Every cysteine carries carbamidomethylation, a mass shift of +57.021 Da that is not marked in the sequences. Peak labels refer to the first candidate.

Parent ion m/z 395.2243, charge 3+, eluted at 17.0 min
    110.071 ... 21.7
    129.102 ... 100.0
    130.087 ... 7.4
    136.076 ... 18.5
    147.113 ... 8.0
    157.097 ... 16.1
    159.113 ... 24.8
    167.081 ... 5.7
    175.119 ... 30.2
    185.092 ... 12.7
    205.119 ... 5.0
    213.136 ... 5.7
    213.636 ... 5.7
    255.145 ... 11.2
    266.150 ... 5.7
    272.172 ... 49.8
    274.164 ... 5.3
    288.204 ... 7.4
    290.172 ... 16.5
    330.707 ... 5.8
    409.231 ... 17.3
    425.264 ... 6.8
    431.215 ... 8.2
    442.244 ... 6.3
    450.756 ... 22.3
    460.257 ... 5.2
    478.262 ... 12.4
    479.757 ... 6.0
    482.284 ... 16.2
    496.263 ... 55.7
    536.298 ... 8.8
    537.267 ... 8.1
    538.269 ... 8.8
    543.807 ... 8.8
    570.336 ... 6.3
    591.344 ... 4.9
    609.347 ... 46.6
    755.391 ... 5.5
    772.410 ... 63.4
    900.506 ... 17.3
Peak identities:
175.119	y1 +R
272.172	y2 +P
409.231	y3 +H
205.119	y3++
496.263	y4 +S
609.347	y5 +L
772.410	y6 +Y
900.506	y7 +K
450.756	y7++
543.807	y9++ +SV
185.092	b2 +PS
255.145	y2-NH3
755.391	y6-NH3
442.244	y7-NH3++
167.081	b2-H2O
266.150	b3-H2O
157.097	a2
110.071	immonium H
136.076	immonium Y
Rank 1: PSVKYLSHPR (0.99)
Modifications: none | Molecular formula: C54H86N16O14 | Calculated monoisotopic mass: 1182.6509 Da | Error: +0.1 ppm | Bonds covered: 9 of 9 | Neutral mass: 1182.651 Da | Residues the ladder does not order: none

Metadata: Sample conditions: run type: standard. The method of fragmentation was HCD. Sample: chemically synthesised peptides.